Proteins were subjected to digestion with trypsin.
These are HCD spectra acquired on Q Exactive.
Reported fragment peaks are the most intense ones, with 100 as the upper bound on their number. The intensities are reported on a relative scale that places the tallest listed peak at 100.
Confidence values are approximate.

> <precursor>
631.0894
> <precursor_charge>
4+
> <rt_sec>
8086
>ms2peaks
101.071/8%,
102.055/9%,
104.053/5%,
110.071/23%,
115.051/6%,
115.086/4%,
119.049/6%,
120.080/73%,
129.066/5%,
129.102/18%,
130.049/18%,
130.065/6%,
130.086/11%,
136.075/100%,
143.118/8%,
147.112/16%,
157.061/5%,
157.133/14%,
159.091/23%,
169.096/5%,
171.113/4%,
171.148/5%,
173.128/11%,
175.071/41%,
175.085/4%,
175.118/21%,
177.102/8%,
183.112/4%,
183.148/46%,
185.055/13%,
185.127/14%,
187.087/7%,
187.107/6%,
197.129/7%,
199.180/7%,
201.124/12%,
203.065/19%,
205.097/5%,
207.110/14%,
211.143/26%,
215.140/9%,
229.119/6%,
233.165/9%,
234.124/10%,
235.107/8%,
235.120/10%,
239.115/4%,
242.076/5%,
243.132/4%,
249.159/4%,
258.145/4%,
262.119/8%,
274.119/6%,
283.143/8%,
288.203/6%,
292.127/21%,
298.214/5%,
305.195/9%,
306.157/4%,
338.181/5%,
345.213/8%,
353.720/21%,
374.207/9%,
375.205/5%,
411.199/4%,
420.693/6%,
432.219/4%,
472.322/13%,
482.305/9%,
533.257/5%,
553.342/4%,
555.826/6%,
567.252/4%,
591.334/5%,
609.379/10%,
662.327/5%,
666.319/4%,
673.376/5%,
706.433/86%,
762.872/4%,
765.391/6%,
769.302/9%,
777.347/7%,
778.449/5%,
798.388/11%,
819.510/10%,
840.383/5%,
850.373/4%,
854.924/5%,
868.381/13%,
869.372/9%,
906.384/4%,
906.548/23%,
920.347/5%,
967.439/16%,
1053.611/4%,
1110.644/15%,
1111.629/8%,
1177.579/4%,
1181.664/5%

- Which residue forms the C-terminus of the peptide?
  The residue is arginine (R).

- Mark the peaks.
  y1 (175.118), y2 (288.203), y4 (472.322), y5 (609.379), y5 2+ (305.195), y6 (706.433), y6 2+ (353.720), y7 (819.510), y8 (906.548), y9 (1053.611), y10 (1110.644), y10 2+ (555.826), y11 (1181.664), y11 2+ (591.334), b2 (203.065), b8 (769.302), b9 (868.381), b10 (967.439), b12 (1177.579), y6-NH3 2+ (345.213), b2-H2O (185.055), b3-H2O (242.076), b9-H2O (850.373), a2 (175.071), a9 (840.383), AG-CO internal (101.071), AG internal (129.066), AI-CO internal (157.133), VT-CO internal (173.128), GF-CO internal (177.102), VT-H2O internal (183.112), PI-CO internal (183.148), AI internal (185.127), VP internal (197.129), VT internal (201.124), GF internal (205.097), YA-CO internal (207.110), PI internal (211.143), YA internal (235.107), PH internal (235.120), TH internal (239.115), GVT internal (258.145), YAG internal (292.127), AIL internal (298.214), PHA internal (306.157), VTH internal (338.181), PIY internal (374.207), imm. H (110.071), imm. F (120.080), imm. Y (136.075)

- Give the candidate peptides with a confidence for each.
  * DSGDGVTHVVPIYAGFSLPHAILR | 99%

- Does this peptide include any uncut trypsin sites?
  Count: 0.

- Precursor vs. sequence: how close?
  +6.3 ppm, based on a calculated m/z of 631.0854.